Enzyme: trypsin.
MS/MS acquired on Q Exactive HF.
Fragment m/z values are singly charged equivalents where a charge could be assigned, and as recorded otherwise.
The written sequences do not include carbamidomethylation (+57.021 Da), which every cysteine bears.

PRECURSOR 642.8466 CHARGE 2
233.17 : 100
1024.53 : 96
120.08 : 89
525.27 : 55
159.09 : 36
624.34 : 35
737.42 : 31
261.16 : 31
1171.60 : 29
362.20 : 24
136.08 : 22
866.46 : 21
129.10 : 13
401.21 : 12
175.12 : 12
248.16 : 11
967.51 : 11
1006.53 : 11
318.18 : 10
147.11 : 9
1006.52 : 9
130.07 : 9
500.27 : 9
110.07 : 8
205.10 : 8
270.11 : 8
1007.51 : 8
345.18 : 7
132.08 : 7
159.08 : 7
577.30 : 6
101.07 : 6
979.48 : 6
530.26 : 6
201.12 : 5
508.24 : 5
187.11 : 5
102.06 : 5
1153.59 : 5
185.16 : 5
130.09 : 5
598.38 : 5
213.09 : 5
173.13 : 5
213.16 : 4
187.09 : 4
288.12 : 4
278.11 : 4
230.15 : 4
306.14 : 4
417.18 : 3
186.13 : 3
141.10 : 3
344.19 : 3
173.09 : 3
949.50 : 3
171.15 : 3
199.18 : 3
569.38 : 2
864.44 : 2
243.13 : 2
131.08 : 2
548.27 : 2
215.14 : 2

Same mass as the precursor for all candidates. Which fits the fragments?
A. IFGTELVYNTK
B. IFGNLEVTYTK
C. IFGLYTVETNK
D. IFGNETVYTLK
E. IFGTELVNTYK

A fits best. Matching b and y ions: 13 for A, 7 for B, 7 for C, 6 for D and 11 for E.

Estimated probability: 0.99
What each peak is: E immonium 102.06 | F immonium 120.08 | y1-18 129.10 | y1-17 130.09 | GT-28 internal 131.08 | Y immonium 136.08 | y1 147.11 | GT internal 159.08 | LV-28 internal 185.16 | FG internal 205.10 | LV internal 213.16 | EL-28 internal 215.14 | y2-18 230.15 | a2 233.17 | EL internal 243.13 | y2 248.16 | b2 261.16 | GTE-18 internal 270.11 | YN internal 278.11 | GTE internal 288.12 | FGT internal 306.14 | b3 318.18 | y3-17 345.18 | y3 362.20 | GTEL internal 401.21 | y4-17 508.24 | y4 525.27 | b5-18 530.26 | b5 548.27 | y10-18^2 577.30 | y5 624.34 | y6 737.42 | y7 866.46 | y8-18 949.50 | y8 967.51 | y9-18 1006.52 | y9-17 1007.51 | y9 1024.53 | y10-18 1153.59 | y10 1171.60